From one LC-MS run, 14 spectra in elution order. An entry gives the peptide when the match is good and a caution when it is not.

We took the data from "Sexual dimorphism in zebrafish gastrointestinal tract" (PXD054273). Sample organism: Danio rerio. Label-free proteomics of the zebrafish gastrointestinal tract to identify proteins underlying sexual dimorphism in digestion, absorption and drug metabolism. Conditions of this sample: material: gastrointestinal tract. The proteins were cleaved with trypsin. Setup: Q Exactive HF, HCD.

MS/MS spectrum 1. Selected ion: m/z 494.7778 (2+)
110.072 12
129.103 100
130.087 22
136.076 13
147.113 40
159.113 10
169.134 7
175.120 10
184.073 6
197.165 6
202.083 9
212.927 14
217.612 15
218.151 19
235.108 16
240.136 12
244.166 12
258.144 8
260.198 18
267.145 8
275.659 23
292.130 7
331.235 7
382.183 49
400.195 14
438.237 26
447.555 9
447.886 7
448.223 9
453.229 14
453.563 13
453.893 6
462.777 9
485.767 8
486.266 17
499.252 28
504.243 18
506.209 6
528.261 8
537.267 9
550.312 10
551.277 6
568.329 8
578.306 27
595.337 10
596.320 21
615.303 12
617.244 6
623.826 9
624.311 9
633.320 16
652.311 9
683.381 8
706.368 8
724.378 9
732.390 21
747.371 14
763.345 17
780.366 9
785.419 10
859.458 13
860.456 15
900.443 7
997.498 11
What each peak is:
129.103 y_1-H2O
130.087 y_1-NH3
147.113 y_1
244.166 y_2
462.777 prec-CH4SO²⁺
486.266 prec-NH3²⁺
747.371 y_6
860.456 y_7
Call: KINELM[+15.9949]PK
Chance of being right: 90%
Next best: none found

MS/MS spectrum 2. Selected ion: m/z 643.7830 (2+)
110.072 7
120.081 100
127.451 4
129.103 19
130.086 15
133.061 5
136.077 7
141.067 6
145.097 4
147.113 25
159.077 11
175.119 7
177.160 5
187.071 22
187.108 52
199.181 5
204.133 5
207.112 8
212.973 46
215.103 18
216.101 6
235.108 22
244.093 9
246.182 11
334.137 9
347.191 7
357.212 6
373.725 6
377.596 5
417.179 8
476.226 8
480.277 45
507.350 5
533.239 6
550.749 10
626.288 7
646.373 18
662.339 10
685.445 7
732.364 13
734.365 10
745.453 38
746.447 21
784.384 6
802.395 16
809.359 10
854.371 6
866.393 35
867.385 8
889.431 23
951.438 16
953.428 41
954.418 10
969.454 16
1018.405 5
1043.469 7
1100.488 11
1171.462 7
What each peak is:
120.081 immonium F
129.103 y_1-H2O
130.086 y_1-NH3
147.113 y_1
159.077 a_2
187.071 b_2
246.182 y_2
334.137 b_3
357.212 y_3-H2O
550.749 y_9²⁺
662.339 y_5
802.395 y_7-CH4SO
809.359 y_6
866.393 y_7
889.431 y_8-CH4SO
953.428 y_8
1100.488 y_9
Call: ADFSGM[+15.9949]TE[+57.0215]EVK
Chance of being right: 60%
Next best: ADFSGM[+15.9949]TEE[+57.0215]VK (10%)
Positional isomers that this scan does not fully resolve.

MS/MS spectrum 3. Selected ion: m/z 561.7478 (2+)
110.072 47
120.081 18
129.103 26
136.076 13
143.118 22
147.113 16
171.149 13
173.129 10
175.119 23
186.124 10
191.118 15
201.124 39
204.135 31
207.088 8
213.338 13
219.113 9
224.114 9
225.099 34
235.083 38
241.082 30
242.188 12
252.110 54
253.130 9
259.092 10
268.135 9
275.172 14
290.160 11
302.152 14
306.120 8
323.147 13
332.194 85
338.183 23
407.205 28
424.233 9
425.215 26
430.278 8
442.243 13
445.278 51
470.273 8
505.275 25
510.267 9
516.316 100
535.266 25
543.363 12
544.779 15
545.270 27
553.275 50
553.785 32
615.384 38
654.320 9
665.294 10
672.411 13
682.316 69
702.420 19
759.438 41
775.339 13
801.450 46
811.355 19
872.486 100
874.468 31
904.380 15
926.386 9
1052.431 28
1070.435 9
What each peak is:
120.081 immonium F
175.119 y_1
191.118 a_2
219.113 b_2
775.339 y_6
904.380 y_7
Call: AFEEVC[+57.0215]PDR
Chance of being right: 35%
Next best: none found

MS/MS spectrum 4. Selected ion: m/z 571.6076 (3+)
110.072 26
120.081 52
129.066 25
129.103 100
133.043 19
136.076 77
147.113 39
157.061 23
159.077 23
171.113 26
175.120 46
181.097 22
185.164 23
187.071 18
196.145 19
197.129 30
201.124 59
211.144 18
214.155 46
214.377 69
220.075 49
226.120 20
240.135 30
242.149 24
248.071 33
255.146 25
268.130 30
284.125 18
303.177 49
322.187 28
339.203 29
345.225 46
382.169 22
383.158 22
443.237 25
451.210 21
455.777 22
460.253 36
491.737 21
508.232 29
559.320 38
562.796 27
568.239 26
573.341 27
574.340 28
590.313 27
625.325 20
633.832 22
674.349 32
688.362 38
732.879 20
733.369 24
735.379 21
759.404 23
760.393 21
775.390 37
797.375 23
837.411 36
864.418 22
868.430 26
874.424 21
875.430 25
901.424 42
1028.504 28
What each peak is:
110.072 immonium H
133.043 a_1
175.120 y_1
220.075 a_2
248.071 b_2
303.177 y_2
590.313 y_10²⁺
633.832 y_11²⁺
732.879 y_13²⁺
868.430 y_7
Call: C[+57.0215]SPTSPTLAEHLDQR picked at isotope +1
Chance of being right: 85%
Next best: none found

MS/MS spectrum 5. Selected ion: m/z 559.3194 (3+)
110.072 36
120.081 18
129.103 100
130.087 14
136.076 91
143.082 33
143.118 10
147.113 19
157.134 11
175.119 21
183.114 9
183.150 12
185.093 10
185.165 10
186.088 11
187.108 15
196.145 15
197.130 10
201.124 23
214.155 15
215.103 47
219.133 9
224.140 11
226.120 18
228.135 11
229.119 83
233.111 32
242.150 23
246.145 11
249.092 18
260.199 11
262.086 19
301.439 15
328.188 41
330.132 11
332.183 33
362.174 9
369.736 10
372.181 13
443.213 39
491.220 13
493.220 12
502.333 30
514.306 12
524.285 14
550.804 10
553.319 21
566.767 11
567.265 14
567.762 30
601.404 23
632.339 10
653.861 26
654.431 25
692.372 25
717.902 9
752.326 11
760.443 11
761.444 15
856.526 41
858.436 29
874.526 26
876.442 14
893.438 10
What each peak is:
110.072 immonium H
175.119 y_1
214.155 a_2
224.140 b_2-H2O
242.150 b_2
369.736 y_6²⁺
502.333 y_4
553.319 prec-H2O³⁺
601.404 y_5
653.861 y_11²⁺
717.902 y_12²⁺
Call: QLKPINDEHVTIIR
Chance of being right: 75%
Next best: none found

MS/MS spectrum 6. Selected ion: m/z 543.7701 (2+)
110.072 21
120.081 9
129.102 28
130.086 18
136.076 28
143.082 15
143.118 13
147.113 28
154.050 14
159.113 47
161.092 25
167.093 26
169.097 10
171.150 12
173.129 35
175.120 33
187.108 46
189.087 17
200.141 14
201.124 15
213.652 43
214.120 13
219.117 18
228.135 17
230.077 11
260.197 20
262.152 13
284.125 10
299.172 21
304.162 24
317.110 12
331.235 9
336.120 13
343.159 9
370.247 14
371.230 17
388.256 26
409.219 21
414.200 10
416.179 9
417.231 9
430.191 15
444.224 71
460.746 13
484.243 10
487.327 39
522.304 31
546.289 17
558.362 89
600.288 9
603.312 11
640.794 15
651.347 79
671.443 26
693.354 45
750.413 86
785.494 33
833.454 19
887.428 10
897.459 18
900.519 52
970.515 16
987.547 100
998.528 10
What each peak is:
120.081 immonium F
161.092 a_2
175.120 y_1
189.087 b_2
262.152 y_2
336.120 b_3
409.219 y_3
522.304 y_4
651.347 y_5
750.413 y_6
833.454 y_7-CH4SO
897.459 y_7
Call: TSM[+15.9949]VEIFSR picked at isotope +1
Chance of being right: 99%
Next best: none found

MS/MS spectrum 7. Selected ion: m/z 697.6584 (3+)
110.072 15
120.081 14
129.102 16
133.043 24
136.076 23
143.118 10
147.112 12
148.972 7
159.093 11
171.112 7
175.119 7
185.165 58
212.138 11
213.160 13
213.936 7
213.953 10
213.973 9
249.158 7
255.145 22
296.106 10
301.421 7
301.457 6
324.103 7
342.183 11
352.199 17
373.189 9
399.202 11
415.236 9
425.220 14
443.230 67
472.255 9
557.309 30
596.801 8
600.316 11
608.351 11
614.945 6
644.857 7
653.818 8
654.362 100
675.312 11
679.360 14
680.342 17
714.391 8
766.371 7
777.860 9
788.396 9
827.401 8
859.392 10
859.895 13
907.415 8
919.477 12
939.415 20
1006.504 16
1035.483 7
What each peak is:
129.102 y_1-H2O
133.043 immonium C(cam)
136.076 immonium Y
147.112 y_1
159.093 immonium W
185.165 a_2
213.160 b_2
373.189 b_3
472.255 y_5
596.801 y_10²⁺
653.818 y_11²⁺
777.860 y_13²⁺
859.392 y_14²⁺
859.895 y_14²⁺ M+1
919.477 y_8
939.415 y_15²⁺
1006.504 y_9
Call: LVC[+57.0215]YM[+15.9949]TNWSQYRPGNGK picked at isotope +1
Chance of being right: 98%
Next best: none found

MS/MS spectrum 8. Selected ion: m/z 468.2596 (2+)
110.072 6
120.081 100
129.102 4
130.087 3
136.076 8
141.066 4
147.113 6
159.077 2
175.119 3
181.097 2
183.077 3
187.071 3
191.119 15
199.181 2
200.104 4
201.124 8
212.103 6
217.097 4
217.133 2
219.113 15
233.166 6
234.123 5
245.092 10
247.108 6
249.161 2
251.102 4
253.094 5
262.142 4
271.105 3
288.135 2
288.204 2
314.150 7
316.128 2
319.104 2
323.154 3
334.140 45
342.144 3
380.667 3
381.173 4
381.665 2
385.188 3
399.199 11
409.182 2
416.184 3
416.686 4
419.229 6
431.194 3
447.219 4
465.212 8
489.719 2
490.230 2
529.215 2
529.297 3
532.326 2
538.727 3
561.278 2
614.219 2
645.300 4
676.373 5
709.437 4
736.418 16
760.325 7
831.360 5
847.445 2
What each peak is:
120.081 immonium F
175.119 y_1
183.077 b_2-NH3
200.104 b_2
288.204 y_2
532.326 y_4
736.418 y_6
847.445 y_7-NH3
Call: AQGFMLLR
Chance of being right: 40%
Next best: none found

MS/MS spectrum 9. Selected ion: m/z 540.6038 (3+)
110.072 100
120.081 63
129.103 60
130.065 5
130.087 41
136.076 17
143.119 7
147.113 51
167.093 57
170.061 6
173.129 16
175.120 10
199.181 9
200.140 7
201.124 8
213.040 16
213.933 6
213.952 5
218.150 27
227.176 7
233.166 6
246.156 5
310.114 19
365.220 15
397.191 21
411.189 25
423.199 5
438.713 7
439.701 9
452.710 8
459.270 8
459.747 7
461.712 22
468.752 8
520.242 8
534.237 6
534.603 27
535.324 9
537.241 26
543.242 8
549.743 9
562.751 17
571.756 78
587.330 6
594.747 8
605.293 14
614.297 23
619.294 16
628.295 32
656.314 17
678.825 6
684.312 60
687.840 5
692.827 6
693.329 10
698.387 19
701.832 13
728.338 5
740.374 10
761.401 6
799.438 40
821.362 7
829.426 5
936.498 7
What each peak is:
110.072 immonium H
120.081 immonium F
129.103 y_1-H2O
130.087 y_1-NH3
136.076 immonium Y
147.113 y_1
167.093 a_1
200.140 y_2-H2O
201.124 y_2-NH3
218.150 y_2
310.114 b_2
365.220 y_3
411.189 b_6²⁺
423.199 b_3
452.710 b_7-H2O²⁺
459.747 y_8-H2O²⁺
461.712 b_7²⁺
468.752 y_8²⁺
534.237 b_8-H2O²⁺
534.603 prec-H2O³⁺
535.324 y_5
537.241 b_4
543.242 b_8²⁺
562.751 b_9-H2O²⁺
571.756 b_9²⁺
619.294 b_10-H2O²⁺
628.295 b_10²⁺
656.314 a_5
684.312 b_5
692.827 b_11-H2O²⁺
693.329 b_11-H2O²⁺ M+1
698.387 y_6
701.832 b_11²⁺
728.338 b_12-H2O²⁺
799.438 y_7
821.362 b_6
936.498 y_8
Call: H[+57.0215]DLNFHTYGLFAK
Chance of being right: 40%
Next best: HD[+57.0215]LNFHTYGLFAK (25%); [+57.0215]-HDLNFHTYGLFAK (10%)
Positional isomers that this scan does not fully resolve.

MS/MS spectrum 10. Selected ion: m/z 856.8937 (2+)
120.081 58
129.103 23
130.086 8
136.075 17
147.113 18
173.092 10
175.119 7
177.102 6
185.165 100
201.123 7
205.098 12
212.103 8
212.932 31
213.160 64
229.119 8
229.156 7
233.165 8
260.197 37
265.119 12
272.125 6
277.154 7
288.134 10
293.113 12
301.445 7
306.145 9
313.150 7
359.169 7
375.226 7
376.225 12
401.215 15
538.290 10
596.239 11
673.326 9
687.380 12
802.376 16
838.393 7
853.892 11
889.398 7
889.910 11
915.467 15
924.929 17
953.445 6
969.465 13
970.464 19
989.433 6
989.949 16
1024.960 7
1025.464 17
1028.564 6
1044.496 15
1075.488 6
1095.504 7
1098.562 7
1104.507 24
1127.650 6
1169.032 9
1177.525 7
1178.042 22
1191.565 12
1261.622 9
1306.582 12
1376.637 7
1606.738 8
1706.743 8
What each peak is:
120.081 immonium F
136.075 immonium Y
175.119 y_1
265.119 a_2
293.113 b_2
401.215 y_3
673.326 y_6
802.376 y_7
1044.496 y_9
1191.565 y_10
1306.582 y_11
Call: EYLDFELENGTPER picked at isotope +1
Chance of being right: 98%
Next best: none found

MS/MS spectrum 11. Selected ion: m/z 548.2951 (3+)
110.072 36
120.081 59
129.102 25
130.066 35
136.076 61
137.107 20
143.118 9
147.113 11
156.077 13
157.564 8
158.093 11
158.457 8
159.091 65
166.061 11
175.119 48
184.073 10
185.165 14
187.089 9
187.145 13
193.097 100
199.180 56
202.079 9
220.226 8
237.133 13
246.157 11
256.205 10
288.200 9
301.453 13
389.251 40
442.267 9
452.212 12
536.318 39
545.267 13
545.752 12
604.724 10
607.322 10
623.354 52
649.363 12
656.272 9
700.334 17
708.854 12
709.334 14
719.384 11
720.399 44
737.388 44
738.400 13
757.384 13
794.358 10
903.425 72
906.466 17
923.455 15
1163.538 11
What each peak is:
110.072 immonium H
120.081 immonium F
158.093 y_1-NH3
159.091 immonium W
175.119 y_1
199.180 a_2
288.200 y_2
389.251 y_3
536.318 y_4
545.267 b_9-H2O²⁺
623.354 y_5
649.363 b_5
700.334 y_11-NH3²⁺
708.854 y_11²⁺
719.384 y_6-H2O
720.399 b_6
737.388 y_6
906.466 b_7
Call: IIVH[+57.0215]EAWNSFTIR
Chance of being right: 50%
Next best: IIVHE[+57.0215]AWNSFTIR (25%)
Positional isomers that this scan does not fully resolve.

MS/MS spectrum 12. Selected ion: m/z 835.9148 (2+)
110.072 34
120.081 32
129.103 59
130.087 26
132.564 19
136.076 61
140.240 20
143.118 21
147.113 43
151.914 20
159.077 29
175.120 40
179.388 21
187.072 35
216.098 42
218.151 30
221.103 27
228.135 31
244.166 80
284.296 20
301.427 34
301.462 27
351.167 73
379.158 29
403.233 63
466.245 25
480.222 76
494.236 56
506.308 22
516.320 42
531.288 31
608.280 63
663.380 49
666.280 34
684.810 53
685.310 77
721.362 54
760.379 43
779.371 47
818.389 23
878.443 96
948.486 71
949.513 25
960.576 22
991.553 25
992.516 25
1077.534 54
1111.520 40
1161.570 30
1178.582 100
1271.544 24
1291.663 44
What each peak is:
120.081 immonium F
136.076 immonium Y
159.077 b_2
175.120 y_1
216.098 b_3
351.167 a_4
379.158 b_4
531.288 y_4
948.486 y_8
1077.534 y_9
1178.582 y_10
1291.663 y_11
Call: TGGYLTENGFVNLER picked at isotope +1
Chance of being right: 99%
Next best: none found

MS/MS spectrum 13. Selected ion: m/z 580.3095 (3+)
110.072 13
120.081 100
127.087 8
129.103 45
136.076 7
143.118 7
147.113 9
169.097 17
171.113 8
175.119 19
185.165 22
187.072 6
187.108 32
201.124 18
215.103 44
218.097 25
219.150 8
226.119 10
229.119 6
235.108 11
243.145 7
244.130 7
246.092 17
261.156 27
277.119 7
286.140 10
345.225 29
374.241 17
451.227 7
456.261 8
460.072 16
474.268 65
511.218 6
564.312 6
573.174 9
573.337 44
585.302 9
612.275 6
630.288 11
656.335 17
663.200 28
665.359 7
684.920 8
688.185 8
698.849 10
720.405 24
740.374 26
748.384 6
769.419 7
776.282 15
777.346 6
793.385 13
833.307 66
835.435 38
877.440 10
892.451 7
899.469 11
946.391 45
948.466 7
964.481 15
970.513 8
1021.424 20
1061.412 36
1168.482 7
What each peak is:
120.081 immonium F
136.076 immonium Y
175.119 y_1
456.261 b_4
585.302 b_5
656.335 b_6
665.359 y_5
769.419 b_7
899.469 y_7
970.513 y_8
Call: RTPTEALASFDYIVR
Chance of being right: 75%
Next best: none found

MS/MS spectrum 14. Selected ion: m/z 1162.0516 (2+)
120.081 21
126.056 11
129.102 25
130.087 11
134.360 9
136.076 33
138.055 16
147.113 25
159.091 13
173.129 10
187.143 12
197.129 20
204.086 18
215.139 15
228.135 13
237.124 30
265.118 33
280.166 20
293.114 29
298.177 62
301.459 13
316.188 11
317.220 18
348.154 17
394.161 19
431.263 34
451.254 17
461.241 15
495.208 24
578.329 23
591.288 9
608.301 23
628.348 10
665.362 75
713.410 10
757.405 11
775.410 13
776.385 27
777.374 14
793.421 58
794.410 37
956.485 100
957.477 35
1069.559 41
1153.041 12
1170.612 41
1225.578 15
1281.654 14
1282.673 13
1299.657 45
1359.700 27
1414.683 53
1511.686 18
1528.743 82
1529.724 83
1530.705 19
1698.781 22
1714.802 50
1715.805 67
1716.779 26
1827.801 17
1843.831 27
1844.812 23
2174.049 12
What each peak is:
120.081 immonium F
129.102 y_1-H2O
130.087 y_1-NH3
136.076 immonium Y
147.113 y_1
159.091 immonium W
187.143 a_2
197.129 b_2-H2O
215.139 b_2
237.124 int(TY-CO)
265.118 int(TY)
293.114 int(YE)
298.177 b_3-H2O
316.188 b_3
317.220 y_3
394.161 int(TYE)
431.263 y_4
461.241 b_4-H2O
495.208 int(TTYE)
578.329 y_5
608.301 b_5
665.362 y_6
775.410 y_7-H2O
776.385 y_7-NH3
793.421 y_7
956.485 y_8
1069.559 y_9
1153.041 prec-NH3²⁺
1170.612 y_10
1281.654 y_11-H2O
1299.657 y_11
1414.683 y_12
1511.686 b_12-H2O
1528.743 y_13
1714.802 y_14
1715.805 y_14 M+1
1843.831 y_15
Call: LTTYEWNDETLYQSFNGLK picked at isotope +1
Chance of being right: 99%
Next best: none found